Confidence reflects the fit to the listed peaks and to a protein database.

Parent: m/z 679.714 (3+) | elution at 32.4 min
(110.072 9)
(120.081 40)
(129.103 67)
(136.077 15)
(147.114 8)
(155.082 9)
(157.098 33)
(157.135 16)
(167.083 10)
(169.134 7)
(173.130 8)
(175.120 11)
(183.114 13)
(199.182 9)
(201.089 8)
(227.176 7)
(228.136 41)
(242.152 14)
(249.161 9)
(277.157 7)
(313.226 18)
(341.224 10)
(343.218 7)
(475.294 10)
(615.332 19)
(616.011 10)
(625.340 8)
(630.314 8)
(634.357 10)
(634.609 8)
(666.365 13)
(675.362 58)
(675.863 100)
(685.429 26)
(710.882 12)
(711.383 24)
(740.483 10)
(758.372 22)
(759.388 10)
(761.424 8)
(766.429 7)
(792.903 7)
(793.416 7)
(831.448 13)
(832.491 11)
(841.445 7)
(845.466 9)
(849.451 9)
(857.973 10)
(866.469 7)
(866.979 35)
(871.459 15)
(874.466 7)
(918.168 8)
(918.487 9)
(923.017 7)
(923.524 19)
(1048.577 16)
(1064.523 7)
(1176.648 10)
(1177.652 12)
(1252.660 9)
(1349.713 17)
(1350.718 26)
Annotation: 129.103 a2, 675.362 y12²⁺, 228.136 b3, 120.081 imm. F, 157.098 b2, 1350.718 y12 iso1, 685.429 y6, 313.226 a4, 1349.713 y12, 1048.577 y9, 136.077 imm. Y, 242.152 internal GAI, 710.882 y13²⁺, 832.491 y7, 341.224 b4, 1252.660 y11, 147.114 y1, 343.218 y6²⁺
Sequence: VGAILYAPGFSEFPAEKLK, probability 0.99
PTMs: none | Elemental formula: C98H149N21O26 | Monoisotopic mass: 2036.0983 Da | Explained intensity: 42% | Bonds covered: 10 of 18 | From protein: Dihydroprymidine dehydrogenase domain II, 4Fe-4S cluster (DEACI_4127, A0A8S0WRH5) | Organism: Acididesulfobacillus acetoxydans | Neutral mass: 2036.120 Da | Residues the ladder does not order: V1-G2, L5-Y6, G9-F10, S11-E12, P14-L18
Probably co-isolated: TKAEAEQIIAELNKGANFAQLAKEK (4+), giving 475.294 y4, 630.314 b6, 758.372 b7, 871.459 b8, 1176.648 y11

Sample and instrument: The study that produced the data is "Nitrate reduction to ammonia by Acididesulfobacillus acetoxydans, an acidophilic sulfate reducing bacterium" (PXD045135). The sample is from Acididesulfobacillus acetoxydans. Conditions of this sample: strain: DSM 29876; material: cells; medium: anoxic basal medium with glycerol and yeast extract; time: mid-exponential phase; treatment: sulfate as electron acceptor (20 mM sulfate). The peptides result from digestion with trypsin. The measurements used Orbitrap Exploris 480 as the mass spectrometer and HCD for fragmentation.